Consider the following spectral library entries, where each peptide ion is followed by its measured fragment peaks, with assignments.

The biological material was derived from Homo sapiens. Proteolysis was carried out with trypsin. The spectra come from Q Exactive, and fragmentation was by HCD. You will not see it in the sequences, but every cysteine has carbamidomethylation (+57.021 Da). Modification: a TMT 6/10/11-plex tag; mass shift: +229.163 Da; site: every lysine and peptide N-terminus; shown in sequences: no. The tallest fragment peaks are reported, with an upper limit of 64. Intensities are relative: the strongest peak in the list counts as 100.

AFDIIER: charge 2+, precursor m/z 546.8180
-----
101.07[14]
102.06[26] immonium E
110.07[23]
112.09[9] immonium R-NH3
115.09[8]
116.07[14]
120.08[29] immonium F
136.08[45]
158.09[14] y1-NH3
159.09[16]
165.05[5]
175.12[100] y1
176.16[8]
182.08[11]
188.16[9]
197.13[9]
229.12[5]
230.17[75] intact tag
243.13[8]
248.18[4]
251.10[11]
269.12[9]
273.21[15] a1
287.13[10] y2-NH3
297.11[10]
301.21[21] b1
304.16[4] y2
345.20[4]
359.21[13]
371.24[24]
376.28[75]
388.24[15]
433.30[8]
448.27[10] b2
473.33[9]
489.36[22]
496.27[4]
501.33[19]
518.35[4]
522.27[7]
530.33[48] y4
563.30[99] b3
575.28[5]
577.35[10]
600.39[9]
617.41[4]
629.38[27]
651.32[26]
662.37[11]
676.39[49] b4
722.36[35]
784.36[5]
785.41[4]
789.47[13] b5
791.41[4]
792.42[13] y6
793.40[36]
863.46[7]
864.46[8]
918.49[15]
934.50[15]
935.50[36]
938.51[26]
939.50[4]
-----
Confidence: near certain, 99%